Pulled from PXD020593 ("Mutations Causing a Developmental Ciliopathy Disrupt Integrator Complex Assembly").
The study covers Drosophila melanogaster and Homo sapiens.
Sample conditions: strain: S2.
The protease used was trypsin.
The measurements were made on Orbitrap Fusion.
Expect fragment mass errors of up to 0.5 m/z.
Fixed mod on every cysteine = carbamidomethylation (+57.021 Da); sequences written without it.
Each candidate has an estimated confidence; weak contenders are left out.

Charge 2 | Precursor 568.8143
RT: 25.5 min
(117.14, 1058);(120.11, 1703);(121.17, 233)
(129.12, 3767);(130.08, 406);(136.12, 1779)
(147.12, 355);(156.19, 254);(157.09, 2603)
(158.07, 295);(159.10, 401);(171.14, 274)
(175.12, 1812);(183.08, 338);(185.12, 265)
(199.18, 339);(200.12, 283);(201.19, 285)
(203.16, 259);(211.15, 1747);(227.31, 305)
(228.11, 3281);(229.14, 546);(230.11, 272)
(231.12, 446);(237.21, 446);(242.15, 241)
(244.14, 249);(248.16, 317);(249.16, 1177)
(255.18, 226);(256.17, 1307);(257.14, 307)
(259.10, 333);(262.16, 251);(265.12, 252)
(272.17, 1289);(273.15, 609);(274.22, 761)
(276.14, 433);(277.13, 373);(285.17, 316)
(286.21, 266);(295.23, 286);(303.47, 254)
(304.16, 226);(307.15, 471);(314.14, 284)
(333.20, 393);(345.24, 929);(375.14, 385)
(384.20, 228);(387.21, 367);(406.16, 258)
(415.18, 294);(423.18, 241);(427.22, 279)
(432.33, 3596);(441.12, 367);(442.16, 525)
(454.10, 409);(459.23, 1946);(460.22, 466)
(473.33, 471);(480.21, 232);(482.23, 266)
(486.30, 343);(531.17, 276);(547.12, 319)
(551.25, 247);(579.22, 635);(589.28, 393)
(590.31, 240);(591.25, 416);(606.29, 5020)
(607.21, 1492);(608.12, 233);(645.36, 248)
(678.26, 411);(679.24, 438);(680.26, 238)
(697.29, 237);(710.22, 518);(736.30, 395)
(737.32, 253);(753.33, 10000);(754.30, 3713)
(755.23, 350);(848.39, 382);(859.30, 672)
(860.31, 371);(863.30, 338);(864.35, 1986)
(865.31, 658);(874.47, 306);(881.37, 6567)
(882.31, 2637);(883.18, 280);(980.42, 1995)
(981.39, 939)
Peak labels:
y1	175.12
y2	274.22
y3	345.24
y4	459.23
y5	606.29
y6	753.33
y7	881.37
y8	980.42
b2	157.09
b3	256.17
b4	384.20
b5	531.17
b6	678.26
y5-NH3	589.28
y7-NH3	864.35
a2	129.12
a3	228.11
immonium F	120.11
y4 isotope	460.22
y5 isotope	607.21
y6 isotope	754.30
y7-NH3 isotope	865.31
y7 isotope	882.31
y8 isotope	981.39
Top candidate: GVVQFFNAVR
Reliability: 0.99
Also possible: nothing close
Modifications: none; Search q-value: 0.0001; Precursor neutral mass: 1135.614 Da; Order taken from the database: G1-V2